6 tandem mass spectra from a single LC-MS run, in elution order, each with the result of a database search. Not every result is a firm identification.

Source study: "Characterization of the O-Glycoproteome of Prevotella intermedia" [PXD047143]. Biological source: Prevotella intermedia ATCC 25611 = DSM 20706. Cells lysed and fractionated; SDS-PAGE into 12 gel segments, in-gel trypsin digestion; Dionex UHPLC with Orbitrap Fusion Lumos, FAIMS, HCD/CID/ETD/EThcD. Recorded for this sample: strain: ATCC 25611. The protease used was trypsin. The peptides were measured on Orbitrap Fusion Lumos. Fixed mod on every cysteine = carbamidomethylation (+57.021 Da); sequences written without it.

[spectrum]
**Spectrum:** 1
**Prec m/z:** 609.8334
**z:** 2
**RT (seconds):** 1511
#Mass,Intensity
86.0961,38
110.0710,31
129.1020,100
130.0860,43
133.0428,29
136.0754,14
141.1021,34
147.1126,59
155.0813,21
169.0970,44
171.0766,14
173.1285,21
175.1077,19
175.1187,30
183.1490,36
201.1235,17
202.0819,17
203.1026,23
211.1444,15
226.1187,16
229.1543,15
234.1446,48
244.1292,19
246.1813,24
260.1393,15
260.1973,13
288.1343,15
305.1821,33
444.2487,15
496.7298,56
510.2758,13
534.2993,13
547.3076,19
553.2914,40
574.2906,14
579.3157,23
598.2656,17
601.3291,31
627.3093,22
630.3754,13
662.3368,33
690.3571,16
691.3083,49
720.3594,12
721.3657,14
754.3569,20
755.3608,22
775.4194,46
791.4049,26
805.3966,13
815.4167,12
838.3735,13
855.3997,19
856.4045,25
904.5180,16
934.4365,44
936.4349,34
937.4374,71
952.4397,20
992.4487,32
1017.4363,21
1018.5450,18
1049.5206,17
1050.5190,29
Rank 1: LSDKLDE[Methyl]VASK 90%
Explained intensity: 32%
Cleavages seen: 9 of 10
Measured neutral mass: 1217.652 Da
Explained peaks:
129.1020  y1-H2O
147.1126  y1
234.1446  y2
775.4194  y7
130.0860  y1-NH3
553.2914  y10++
86.0961  L/I immonium
662.3368  y6
305.1821  y3
173.1285  a2
547.3076  y5
1018.5450  y9
201.1235  b2
444.2487  b4
815.4167  b7

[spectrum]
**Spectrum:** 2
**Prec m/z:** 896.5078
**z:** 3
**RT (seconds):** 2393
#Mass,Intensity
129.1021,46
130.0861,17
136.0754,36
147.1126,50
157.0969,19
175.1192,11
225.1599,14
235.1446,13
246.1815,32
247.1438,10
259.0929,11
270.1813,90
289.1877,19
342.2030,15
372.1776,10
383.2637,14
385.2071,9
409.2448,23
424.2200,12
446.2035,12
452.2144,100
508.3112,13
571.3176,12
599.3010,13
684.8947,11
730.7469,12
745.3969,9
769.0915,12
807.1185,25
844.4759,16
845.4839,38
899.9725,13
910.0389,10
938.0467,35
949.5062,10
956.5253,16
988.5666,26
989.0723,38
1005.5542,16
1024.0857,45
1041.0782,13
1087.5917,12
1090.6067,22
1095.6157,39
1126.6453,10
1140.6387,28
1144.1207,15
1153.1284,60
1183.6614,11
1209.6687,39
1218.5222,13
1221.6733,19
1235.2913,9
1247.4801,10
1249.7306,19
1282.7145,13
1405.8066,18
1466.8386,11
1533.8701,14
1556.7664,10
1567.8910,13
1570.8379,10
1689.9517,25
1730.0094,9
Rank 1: GVIIDE[Methyl]ATGKGVQGVTSNRLAVVYVK 90%
Explained intensity: 64%
Cleavages seen: 17 of 25
Measured neutral mass: 2686.502 Da
Explained peaks:
270.1813  b3
1153.1284  y22++
147.1126  y1
129.1021  a2
1024.0857  y20++
1095.6157  y21++
1209.6687  y23++
845.4839  y16++
989.0723  y19++ M+1
136.0754  Y immonium
938.0467  y18++
246.1815  y2
988.5666  y19++
1689.9517  y16
409.2448  y3
1090.6067  b22++
157.0969  b2
1221.6733  b24++
1249.7306  y11
1405.8066  y13
130.0861  y1-NH3
844.4759  y24+++
1005.5542  b20++
342.2030  int IID
1144.1207  y22-H2O++
383.2637  b4
1533.8701  y14
508.3112  y4
1282.7145  b13
1041.0782  b21++
259.0929  int DE[Methyl]
372.1776  int IDE[Methyl]

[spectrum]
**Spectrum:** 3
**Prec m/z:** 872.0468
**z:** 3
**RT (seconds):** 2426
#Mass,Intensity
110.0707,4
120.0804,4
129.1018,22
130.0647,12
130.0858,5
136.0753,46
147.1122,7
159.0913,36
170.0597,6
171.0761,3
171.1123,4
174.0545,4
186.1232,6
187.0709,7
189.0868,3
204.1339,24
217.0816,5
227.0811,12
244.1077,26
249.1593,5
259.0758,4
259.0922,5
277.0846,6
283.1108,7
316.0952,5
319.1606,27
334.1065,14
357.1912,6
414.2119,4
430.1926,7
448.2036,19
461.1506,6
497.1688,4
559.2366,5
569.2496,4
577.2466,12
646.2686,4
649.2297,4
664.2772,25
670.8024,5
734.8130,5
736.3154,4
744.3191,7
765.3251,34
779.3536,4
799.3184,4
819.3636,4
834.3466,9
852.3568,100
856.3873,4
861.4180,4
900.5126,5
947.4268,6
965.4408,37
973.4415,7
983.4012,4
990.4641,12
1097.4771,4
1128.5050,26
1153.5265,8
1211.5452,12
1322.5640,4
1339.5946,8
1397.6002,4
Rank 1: WGLGW[Trp->Kynurenin]KEEYGEM[Oxidation]YLSTSEEDGK 80%
Measured neutral mass: 2613.119 Da
Explained peaks:
852.3568  y8
136.0753  Y immonium
965.4408  y9
159.0913  W immonium
765.3251  y7
319.1606  y3
244.1077  b2
1128.5050  y10
664.2772  y6
204.1339  y2
129.1018  y1-H2O
448.2036  y4
334.1065  int GEM[Oxidation]
1211.5452  y11-CH4SO
577.2466  y5
990.4641  b8
834.3466  y8-H2O
1153.5265  b9
1339.5946  b11
430.1926  y4-H2O
187.0709  int GE
147.1122  y1
973.4415  b8-NH3
947.4268  y9-H2O
357.1912  b3
186.1232  y2-H2O
461.1506  int SEED
277.0846  int EM[Oxidation]
559.2366  y5-H2O
316.0952  int GEM[Oxidation]-H2O
217.0816  int SE
259.0922  int EE
734.8130  b12-H2O++
130.0858  y1-NH3
861.4180  b7
414.2119  b4
497.1688  int YGEM[Oxidation]
646.2686  y6-H2O
1397.6002  y13-CH4SO
259.0758  int EM[Oxidation]-H2O
171.1123  int GL
1322.5640  b11-NH3
171.0761  int ST-H2O
189.0868  int ST

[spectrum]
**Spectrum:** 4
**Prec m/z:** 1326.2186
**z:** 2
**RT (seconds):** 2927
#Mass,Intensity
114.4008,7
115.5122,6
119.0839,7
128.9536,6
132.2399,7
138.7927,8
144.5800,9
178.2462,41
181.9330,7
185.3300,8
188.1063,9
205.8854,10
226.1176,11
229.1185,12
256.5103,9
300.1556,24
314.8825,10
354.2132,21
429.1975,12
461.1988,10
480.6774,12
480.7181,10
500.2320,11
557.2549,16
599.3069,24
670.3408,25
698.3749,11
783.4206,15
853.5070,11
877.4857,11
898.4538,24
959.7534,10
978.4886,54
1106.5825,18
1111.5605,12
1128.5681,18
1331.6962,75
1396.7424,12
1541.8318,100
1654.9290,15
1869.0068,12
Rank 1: VEAEGIAIDVLPLPQKPTDFSGAVGK 90%
Explained intensity: 60%
Cleavages seen: 12 of 25
Measured neutral mass: 2650.423 Da
Explained peaks:
1541.8318  y15
1331.6962  y13
978.4886  y10
670.3408  b7
300.1556  b3
898.4538  b9
599.3069  b6
354.2132  int PQK
1106.5825  y11
1654.9290  y16
783.4206  b8
229.1185  b2
1869.0068  y18
429.1975  b4
226.1176  int PQ

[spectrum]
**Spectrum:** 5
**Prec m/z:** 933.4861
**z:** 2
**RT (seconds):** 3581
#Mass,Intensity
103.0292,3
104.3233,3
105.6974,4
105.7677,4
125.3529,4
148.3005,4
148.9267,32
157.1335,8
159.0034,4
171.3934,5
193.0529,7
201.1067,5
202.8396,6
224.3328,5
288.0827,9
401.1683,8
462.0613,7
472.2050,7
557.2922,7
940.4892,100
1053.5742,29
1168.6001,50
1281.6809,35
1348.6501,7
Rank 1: AIDDGLLDIPFSVTSFR 90%
Explained intensity: 69%
Cleavages seen: 5 of 16
Measured neutral mass: 1864.958 Da
Explained peaks:
940.4892  y8
1168.6001  y10
1281.6809  y11
1053.5742  y9
288.0827  int DDG
401.1683  int IDDG
157.1335  a2
472.2050  b5

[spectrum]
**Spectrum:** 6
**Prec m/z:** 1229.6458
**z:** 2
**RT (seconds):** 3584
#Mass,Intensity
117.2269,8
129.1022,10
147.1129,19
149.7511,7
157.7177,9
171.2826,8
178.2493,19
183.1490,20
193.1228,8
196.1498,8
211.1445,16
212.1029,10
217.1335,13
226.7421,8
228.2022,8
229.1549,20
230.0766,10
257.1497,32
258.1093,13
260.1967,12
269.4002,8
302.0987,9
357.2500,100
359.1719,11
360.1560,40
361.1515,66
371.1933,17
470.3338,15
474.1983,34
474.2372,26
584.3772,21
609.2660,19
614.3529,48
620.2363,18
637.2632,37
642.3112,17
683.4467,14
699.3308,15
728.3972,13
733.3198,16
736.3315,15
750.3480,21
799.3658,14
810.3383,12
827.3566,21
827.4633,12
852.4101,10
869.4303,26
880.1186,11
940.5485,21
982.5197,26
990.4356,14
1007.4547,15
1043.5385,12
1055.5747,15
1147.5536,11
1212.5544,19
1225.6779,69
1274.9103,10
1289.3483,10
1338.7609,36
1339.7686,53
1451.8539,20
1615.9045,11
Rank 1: LE[Methyl]NPFDNYIIGLDEGAVNIPLK 45% or LE[Methyl]NPFDNYILGLDEGAVNIPLK 45%
The sequence fits with Ile and with Leu.
Measured neutral mass: 2457.277 Da
Explained peaks, assuming the first:
357.2500  y3
1225.6779  y12
1339.7686  y13 M+1
360.1560  int PFD
637.2632  int PFDNY
1338.7609  y13
474.1983  int NPFD
257.1497  b2
584.3772  y5
940.5485  y9
827.3566  b7-NH3
750.3480  int PFDNYI
229.1549  a2
1451.8539  y14
147.1129  y1
371.1933  b3
1007.4547  b8
1055.5747  y10
470.3338  y4
683.4467  y6
258.1093  int EGA
260.1967  y2
359.1719  int NPF
129.1022  y1-H2O
302.0987  int DEG